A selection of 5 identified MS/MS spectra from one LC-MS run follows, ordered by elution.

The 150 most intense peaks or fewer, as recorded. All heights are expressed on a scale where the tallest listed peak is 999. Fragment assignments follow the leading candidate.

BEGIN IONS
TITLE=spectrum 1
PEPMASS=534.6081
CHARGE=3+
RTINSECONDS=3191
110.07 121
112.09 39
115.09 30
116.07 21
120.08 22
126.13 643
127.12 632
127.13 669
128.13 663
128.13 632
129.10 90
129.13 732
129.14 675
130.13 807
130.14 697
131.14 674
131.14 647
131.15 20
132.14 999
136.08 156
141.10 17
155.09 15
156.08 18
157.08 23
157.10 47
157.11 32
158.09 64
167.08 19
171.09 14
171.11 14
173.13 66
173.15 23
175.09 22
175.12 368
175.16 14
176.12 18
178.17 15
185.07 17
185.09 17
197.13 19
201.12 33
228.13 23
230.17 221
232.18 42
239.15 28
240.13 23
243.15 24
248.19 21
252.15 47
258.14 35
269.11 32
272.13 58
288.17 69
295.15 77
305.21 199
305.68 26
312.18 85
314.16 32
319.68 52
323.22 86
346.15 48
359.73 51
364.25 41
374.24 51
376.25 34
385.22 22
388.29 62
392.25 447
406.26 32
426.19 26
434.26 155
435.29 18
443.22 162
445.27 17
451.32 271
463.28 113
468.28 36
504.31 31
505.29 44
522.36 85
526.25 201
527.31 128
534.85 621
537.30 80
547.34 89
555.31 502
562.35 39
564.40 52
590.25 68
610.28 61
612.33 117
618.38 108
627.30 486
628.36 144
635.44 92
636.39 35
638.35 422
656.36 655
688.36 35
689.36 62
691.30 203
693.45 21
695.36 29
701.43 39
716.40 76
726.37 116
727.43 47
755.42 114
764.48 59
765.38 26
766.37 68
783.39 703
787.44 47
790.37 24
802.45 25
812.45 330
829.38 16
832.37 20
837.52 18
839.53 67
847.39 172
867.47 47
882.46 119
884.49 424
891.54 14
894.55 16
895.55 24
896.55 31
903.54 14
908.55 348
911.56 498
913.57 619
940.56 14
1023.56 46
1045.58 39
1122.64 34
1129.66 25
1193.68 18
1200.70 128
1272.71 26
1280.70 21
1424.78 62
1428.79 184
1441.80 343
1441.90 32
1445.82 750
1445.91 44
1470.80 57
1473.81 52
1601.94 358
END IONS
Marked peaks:
110.07 immonium H
112.09 immonium R-NH3
126.13 tag reporter
127.12 tag reporter
127.13 tag reporter
128.13 tag reporter
128.13 tag reporter
129.13 tag reporter
129.14 tag reporter
130.13 tag reporter
130.14 tag reporter
131.14 tag reporter
131.14 tag reporter
131.15 tag reporter
132.14 tag reporter
136.08 immonium Y
157.11 y1-H2O
158.09 y1-NH3
175.12 y1
176.12 y1 13C
240.13 TVG-H2O internal
258.14 TVG internal
295.15 y2-NH3
305.21 cleaved tag
312.18 y2
314.16 y5-CH4SO^2+
346.15 y5^2+
364.25 a1
392.25 b1
426.19 y3-NH3
443.22 y3
526.25 y4-CH4SO
527.31 a2
537.30 b2-H2O
555.31 b2
590.25 y4
627.30 y5-CH4SO
628.36 a3
638.35 b3-H2O
656.36 b3
691.30 y5
726.37 y6-CH4SO
727.43 a4
755.42 b4
783.39 y7-CH4SO
790.37 y6
812.45 b5
829.38 y7-H2O
847.39 y7
882.46 y8-CH4SO
Candidate: (+304.21)-SYTVGVTM(+15.99)MHR
Confidence: high
From protein: Serpin H1 (Serpinh1, P19324)

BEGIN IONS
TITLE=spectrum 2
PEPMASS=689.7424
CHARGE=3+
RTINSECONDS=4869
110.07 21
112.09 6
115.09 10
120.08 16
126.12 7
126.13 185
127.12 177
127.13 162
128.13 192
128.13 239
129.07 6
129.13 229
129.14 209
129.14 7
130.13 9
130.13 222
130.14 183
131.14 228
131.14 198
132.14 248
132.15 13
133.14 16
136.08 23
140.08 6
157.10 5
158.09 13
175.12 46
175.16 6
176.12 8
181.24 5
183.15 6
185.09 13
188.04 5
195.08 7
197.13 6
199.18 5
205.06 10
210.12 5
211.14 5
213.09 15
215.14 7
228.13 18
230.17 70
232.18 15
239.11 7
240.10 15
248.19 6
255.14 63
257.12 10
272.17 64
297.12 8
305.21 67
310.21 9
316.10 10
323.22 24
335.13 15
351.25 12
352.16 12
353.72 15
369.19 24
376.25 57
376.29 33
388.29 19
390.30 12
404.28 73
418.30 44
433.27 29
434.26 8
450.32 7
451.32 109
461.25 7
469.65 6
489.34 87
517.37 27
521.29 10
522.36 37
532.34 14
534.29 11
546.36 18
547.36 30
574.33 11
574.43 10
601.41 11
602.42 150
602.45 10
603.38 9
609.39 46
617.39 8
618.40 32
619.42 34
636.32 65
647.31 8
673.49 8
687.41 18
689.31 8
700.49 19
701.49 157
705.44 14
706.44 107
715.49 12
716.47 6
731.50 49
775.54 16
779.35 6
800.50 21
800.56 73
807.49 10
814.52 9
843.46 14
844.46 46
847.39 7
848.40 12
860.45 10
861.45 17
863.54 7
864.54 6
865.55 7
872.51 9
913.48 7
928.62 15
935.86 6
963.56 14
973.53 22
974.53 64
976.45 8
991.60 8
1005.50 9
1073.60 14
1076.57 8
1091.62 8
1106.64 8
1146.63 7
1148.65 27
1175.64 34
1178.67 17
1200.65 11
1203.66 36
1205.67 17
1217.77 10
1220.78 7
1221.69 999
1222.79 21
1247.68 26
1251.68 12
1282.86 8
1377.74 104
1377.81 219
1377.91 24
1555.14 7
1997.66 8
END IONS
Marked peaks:
126.12 tag reporter
126.13 tag reporter
127.12 tag reporter
127.13 tag reporter
128.13 tag reporter
128.13 tag reporter
129.13 tag reporter
129.14 tag reporter
129.14 tag reporter
130.13 tag reporter
130.13 tag reporter
130.14 tag reporter
131.14 tag reporter
131.14 tag reporter
132.14 tag reporter
132.15 tag reporter
133.14 tag reporter
305.21 cleaved tag
353.72 y4^2+
376.25 b1
451.32 y1
489.34 b2
522.36 y2
574.43 a3
602.42 b3
609.39 y3
673.49 a4
701.49 b4
706.44 y4
800.56 b5
807.49 y5
928.62 b6
1203.66 y9-CH4SO
Candidate: (+304.21)-ALIVVQQGM(+15.99)TPSAK(+304.21)
Confidence: high
From protein: DNA-directed RNA polymerases I, II, and III subunit RPABC1 (Polr2e, Q80UW8)

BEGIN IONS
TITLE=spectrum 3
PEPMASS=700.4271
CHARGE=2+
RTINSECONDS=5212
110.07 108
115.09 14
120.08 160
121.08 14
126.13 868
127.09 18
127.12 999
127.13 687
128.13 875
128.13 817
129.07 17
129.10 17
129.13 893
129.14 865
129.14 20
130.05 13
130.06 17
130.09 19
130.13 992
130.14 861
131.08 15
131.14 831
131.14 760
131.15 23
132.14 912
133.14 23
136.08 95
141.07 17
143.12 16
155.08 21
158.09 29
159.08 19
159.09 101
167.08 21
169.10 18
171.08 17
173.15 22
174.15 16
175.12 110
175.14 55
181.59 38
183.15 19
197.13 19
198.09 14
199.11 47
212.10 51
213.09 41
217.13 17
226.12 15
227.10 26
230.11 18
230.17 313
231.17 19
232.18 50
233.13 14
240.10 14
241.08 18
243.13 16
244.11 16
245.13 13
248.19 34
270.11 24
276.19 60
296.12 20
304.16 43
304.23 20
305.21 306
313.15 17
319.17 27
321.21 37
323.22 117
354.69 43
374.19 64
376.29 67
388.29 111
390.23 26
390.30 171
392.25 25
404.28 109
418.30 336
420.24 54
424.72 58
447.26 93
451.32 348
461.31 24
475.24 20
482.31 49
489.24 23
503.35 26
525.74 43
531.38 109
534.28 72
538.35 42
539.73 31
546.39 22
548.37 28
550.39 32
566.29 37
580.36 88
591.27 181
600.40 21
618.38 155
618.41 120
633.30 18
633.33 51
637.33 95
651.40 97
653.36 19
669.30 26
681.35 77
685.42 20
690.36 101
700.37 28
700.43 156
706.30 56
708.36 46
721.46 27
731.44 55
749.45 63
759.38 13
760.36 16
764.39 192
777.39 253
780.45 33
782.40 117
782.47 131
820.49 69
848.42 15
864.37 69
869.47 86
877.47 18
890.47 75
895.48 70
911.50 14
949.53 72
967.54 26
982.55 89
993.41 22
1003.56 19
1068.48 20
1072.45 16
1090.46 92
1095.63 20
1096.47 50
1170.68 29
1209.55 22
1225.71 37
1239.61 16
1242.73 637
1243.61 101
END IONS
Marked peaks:
126.13 tag reporter
127.12 tag reporter
127.13 tag reporter
128.13 tag reporter
128.13 tag reporter
129.13 tag reporter
129.14 tag reporter
129.14 tag reporter
130.13 tag reporter
130.14 tag reporter
131.14 tag reporter
131.14 tag reporter
131.15 tag reporter
132.14 tag reporter
133.14 tag reporter
305.21 cleaved tag
390.30 a1
418.30 b1
451.32 y1
531.38 b2
580.36 y2
600.40 b3-H2O
618.41 b3
651.40 y3
700.43 precursor^2+
721.46 a4
731.44 b4-H2O
749.45 b4
820.49 b5
869.47 y5
949.53 b6
982.55 y6
Candidate: (+304.21)-ILSMAEK(+304.21)
Confidence: high
From protein: Transport and Golgi organization protein 1 homolog (Mia3, Q8BI84)

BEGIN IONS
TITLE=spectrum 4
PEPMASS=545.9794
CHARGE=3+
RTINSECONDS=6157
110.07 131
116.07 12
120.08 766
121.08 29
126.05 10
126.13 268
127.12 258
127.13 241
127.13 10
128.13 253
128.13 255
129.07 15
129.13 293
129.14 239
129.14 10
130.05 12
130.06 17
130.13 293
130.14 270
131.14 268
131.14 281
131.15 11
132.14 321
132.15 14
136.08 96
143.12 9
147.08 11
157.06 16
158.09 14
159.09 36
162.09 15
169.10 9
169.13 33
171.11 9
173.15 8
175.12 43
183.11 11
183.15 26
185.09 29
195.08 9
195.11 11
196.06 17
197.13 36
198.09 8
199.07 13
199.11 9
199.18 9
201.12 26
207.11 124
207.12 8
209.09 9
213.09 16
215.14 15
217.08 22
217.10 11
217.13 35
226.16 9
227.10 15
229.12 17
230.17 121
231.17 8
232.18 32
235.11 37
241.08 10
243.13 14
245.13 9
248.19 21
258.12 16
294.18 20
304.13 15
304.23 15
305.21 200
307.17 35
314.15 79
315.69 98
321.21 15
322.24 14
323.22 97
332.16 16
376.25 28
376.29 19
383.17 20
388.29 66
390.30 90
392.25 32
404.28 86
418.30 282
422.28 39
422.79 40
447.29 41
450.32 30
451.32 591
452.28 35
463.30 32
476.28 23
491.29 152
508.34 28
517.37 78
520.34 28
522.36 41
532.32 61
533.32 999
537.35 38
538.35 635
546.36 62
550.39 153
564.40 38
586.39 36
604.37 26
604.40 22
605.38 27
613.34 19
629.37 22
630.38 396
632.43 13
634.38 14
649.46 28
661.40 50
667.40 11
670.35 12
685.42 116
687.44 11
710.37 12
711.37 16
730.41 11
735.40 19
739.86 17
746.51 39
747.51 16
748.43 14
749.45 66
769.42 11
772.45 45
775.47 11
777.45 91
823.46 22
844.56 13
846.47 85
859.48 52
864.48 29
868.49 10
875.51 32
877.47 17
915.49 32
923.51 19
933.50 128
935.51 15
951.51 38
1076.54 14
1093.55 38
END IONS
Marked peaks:
120.08 immonium F
121.08 immonium F 13C
126.13 tag reporter
127.12 tag reporter
127.13 tag reporter
127.13 tag reporter
128.13 tag reporter
128.13 tag reporter
129.13 tag reporter
129.14 tag reporter
129.14 tag reporter
130.13 tag reporter
130.14 tag reporter
131.14 tag reporter
131.14 tag reporter
131.15 tag reporter
132.14 tag reporter
132.15 tag reporter
185.09 DP-CO internal
207.11 FS-CO internal
213.09 DP internal
217.10 FS-H2O internal
217.13 PF-CO internal
226.16 y1^2+
235.11 FS internal
245.13 PF internal
305.21 cleaved tag
314.15 PFS-H2O internal
332.16 PFS internal
390.30 a1
418.30 b1
451.32 y1
520.34 y2-H2O
533.32 b2
538.35 y2
630.38 b3
667.40 y3-H2O
685.42 y3
749.45 a4
772.45 y4
777.45 b4
846.47 b5-H2O
859.48 y5
864.48 b5
923.51 a6
933.50 b6-H2O
951.51 b6
Candidate: (+304.21)-LDPFSSFSK(+304.21)
Confidence: high
From protein: Protein CASP (Cux1, P70403)

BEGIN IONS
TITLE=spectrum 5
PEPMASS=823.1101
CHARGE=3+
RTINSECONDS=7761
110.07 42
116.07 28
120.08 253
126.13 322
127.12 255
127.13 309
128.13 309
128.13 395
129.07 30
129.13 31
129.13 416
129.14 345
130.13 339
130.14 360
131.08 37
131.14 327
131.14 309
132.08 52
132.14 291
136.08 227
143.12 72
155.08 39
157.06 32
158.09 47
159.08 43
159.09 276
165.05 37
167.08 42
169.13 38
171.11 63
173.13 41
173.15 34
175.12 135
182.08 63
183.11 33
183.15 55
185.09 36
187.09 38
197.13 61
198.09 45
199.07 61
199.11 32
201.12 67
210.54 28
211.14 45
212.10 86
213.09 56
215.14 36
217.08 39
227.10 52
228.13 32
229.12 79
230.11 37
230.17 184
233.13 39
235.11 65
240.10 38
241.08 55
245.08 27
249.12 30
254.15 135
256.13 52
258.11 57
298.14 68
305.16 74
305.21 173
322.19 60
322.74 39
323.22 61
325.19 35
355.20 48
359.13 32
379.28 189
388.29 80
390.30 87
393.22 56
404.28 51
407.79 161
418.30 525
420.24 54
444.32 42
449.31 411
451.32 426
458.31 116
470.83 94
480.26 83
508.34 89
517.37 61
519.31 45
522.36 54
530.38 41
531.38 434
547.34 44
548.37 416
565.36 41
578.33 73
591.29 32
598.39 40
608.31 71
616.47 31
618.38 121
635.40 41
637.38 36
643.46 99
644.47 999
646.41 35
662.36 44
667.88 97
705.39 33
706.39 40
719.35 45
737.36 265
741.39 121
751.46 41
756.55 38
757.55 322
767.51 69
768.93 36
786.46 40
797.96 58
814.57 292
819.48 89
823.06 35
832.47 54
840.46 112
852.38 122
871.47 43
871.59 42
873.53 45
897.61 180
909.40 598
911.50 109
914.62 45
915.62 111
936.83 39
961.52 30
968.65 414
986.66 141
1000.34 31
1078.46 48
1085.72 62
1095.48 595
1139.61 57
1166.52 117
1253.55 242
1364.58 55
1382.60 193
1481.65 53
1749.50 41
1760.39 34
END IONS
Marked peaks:
120.08 immonium F
126.13 tag reporter
127.12 tag reporter
127.13 tag reporter
128.13 tag reporter
128.13 tag reporter
129.13 tag reporter
129.13 tag reporter
129.14 tag reporter
130.13 tag reporter
130.14 tag reporter
131.08 GT-CO internal
131.14 tag reporter
131.14 tag reporter
132.14 tag reporter
143.12 LG-CO internal
158.09 y1-NH3
159.08 GT internal
159.09 immonium W
171.11 LG internal
175.12 y1
199.07 ES-H2O internal
201.12 VE-CO internal
212.10 GTA-H2O internal
217.08 ES internal
229.12 VE internal
230.11 GTA internal
240.10 EQ-H2O internal
245.08 DE internal
258.11 EQ internal
305.16 y2-NH3
305.21 cleaved tag
322.19 y2
359.13 WGD internal
390.30 a1
393.22 y3
418.30 b1
480.26 y4
531.38 b2
591.29 y5-NH3
608.31 y5
616.47 a3
644.47 b3
719.35 y6-H2O
737.36 y6
757.55 b4
814.57 b5
852.38 y7
897.61 b6-H2O
909.40 y8
915.62 b6
968.65 b7-H2O
986.66 b7
1078.46 y9-NH3
1085.72 b8
1095.48 y9
1166.52 y10
1253.55 y11
1364.58 y12-H2O
1382.60 y12
1481.65 y13
Candidate: (+304.21)-ILLLGTAVESAWGDEQSAFR
Confidence: high
From protein: Gap junction alpha-1 protein (Gja1, P23242)

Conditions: Organism(s): Mus musculus. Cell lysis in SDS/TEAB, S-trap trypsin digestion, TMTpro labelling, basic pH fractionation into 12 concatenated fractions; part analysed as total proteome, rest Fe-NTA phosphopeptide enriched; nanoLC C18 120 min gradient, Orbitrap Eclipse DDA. Recorded for this sample: material: chondrocytes; extract: total protein (unenriched); fraction: 05. Proteins were cut into peptides with trypsin.